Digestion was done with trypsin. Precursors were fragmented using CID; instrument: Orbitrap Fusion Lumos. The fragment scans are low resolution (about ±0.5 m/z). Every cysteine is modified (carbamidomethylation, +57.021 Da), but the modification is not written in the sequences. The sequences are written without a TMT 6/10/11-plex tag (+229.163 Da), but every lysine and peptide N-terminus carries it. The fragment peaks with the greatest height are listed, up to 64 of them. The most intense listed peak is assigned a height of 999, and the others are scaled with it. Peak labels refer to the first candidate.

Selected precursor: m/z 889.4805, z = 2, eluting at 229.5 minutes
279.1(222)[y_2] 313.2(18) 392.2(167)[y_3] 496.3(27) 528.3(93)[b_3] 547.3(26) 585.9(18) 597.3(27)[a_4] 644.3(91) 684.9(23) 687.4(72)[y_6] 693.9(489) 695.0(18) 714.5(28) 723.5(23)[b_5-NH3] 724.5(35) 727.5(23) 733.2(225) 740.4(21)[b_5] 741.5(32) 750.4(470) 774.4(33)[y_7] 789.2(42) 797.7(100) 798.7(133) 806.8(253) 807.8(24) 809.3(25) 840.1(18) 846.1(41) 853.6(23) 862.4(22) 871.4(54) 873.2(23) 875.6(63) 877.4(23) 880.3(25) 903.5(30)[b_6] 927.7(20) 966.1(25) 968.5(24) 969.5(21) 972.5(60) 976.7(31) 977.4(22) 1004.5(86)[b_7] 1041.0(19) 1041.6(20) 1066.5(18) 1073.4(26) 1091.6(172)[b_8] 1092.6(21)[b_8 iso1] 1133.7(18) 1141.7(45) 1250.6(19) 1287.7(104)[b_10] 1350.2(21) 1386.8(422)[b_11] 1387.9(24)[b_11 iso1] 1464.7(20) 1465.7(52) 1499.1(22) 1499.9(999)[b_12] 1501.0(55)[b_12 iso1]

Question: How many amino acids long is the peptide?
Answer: It contains 14 residues.

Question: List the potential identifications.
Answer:
#1 GQLPDYTSPVVLPY 99%

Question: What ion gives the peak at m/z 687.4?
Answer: Identity of m/z 687.4: y_6 - the last 6 residues (PVVLPY), charge 1+.

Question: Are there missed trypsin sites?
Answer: There are none.